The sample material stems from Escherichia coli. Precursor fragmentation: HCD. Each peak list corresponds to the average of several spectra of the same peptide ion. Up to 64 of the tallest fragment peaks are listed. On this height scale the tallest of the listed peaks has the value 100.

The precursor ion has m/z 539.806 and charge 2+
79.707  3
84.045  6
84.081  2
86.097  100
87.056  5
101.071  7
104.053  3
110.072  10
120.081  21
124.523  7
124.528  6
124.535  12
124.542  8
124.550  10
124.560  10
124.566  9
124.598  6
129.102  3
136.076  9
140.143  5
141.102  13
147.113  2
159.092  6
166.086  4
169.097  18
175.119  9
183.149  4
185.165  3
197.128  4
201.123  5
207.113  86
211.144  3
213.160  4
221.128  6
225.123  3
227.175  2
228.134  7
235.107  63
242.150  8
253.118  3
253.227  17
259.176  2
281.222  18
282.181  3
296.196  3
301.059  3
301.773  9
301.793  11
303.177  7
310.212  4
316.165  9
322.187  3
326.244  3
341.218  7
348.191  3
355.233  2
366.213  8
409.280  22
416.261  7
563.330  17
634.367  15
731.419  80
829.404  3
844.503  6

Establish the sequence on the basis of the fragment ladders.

Precursor (2+) at m/z 539.806: neutral mass 1077.597 Da.

y ladder, read from the C-terminal end, beginning with water plus a proton (19.018):
y1 175.119: +156.101 = R
y(n) 303.177: +128.058 = a gap consistent with Q, or A + G
y(n) 416.261: +113.084 = L/I
y(n) 563.330: +147.069 = F
y(n) 634.367: +71.037 = A
y(n) 731.419: +97.052 = P
y(n) 844.503: +113.084 = L/I
Mass difference, last y ion to MH+: 234.10 = a gap consistent with A + Y, or F + S, or H + P

In the b series, reading runs from the N-terminus and begins at a proton (1.007):
b2 235.107: +234.100 = a gap consistent with A + Y, or F + S, or H + P
b3 348.191: +113.084 = L/I

The steps fix <gap 234.100>LPAFL<gap 128.058>R, where a mass stands for residues that they leave open. Mass does not tell L from I, so L stands for either.

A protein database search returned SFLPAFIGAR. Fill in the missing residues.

234.100: SF, 234.100 by calculation
128.058: GA, 128.059 by calculation
Peptide mass: 1077.597 Da (calculated).

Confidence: firm
Fragment annotation: 175.119: y1 | 303.177: y3 | 416.261: y4 | 563.330: y5 | 634.367: y6 | 731.419: y7 | 366.213: y7++ | 844.503: y8 | 235.107: b2 | 348.191: b3 | 207.113: a2 | 141.102: internal PA-CO | 169.097: internal PA | 183.149: internal LP-CO | 211.144: internal LP | 242.150: internal IGA | 282.181: internal LPA | 316.165: internal PAF | 86.097: immonium L/I | 120.081: immonium F